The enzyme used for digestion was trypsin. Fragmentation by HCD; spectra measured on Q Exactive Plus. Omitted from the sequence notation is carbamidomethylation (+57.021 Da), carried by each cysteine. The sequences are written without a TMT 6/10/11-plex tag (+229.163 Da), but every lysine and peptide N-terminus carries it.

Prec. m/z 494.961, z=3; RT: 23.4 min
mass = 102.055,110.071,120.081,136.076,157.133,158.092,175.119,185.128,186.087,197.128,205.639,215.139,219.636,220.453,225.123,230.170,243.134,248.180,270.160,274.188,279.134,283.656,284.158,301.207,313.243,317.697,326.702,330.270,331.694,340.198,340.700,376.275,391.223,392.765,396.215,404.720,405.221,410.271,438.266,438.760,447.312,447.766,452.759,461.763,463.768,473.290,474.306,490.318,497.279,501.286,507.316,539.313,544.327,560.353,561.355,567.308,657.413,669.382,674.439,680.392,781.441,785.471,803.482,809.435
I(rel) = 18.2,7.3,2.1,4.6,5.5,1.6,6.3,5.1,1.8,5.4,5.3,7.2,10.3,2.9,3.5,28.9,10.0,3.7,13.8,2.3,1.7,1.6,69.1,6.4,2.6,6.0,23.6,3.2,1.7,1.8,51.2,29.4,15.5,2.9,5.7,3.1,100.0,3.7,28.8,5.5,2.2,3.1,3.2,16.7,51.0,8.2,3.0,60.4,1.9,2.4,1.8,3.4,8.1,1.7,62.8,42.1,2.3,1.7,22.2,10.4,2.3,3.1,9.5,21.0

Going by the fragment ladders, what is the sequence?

Precursor at m/z 494.961 and 3+, hence neutral mass 1481.861 Da.

With water plus a proton (19.018) as the starting point, the y ladder from the C-terminus reads:
y1 376.275: +357.257 = K(+229.16)
y2 490.318: +114.043 = N
y3 561.355: +71.037 = A
y4 674.439: +113.084 = L/I
y5 803.482: +129.043 = E
Interval from the last y ion to the full peptide (MH+): 679.39 = an unassigned stretch

The b-ion series, read from the N-terminus, with a start of 1.007 (one proton):
b1 301.207: +300.200 = A with the terminal +229.16
b2 438.266: +137.059 = H
b3 567.308: +129.042 = E
b4 680.392: +113.084 = L/I
b5 809.435: +129.043 = E

The peptide comes out as AHELELANK, calculated mass 1481.861 Da. Note that the steps do not separate L from I.

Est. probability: 99%
Matched peaks:
Imm-E 102.06
Imm-H 110.07
internal LA-CO 157.13
internal AN-CO 158.09
internal LA 185.13
internal AN 186.09
internal EL-CO 215.14
b2^2+ 219.64
internal EL-H2O 225.12
cleaved tag 230.17
internal EL 243.13
b3^2+ 284.16
b1 301.21
b4-H2O^2+ 331.69
b4^2+ 340.70
y1 376.28
b5-H2O^2+ 396.22
b5^2+ 405.22
a2 410.27
b2 438.27
b6-H2O^2+ 452.76
b6^2+ 461.76
y2-NH3 473.29
y2 490.32
b7^2+ 497.28
a3 539.31
y3-NH3 544.33
y3 561.36
b3 567.31
y4-NH3 657.41
y4 674.44
b4 680.39
a5 781.44
y5-H2O 785.47
y5 803.48
b5 809.44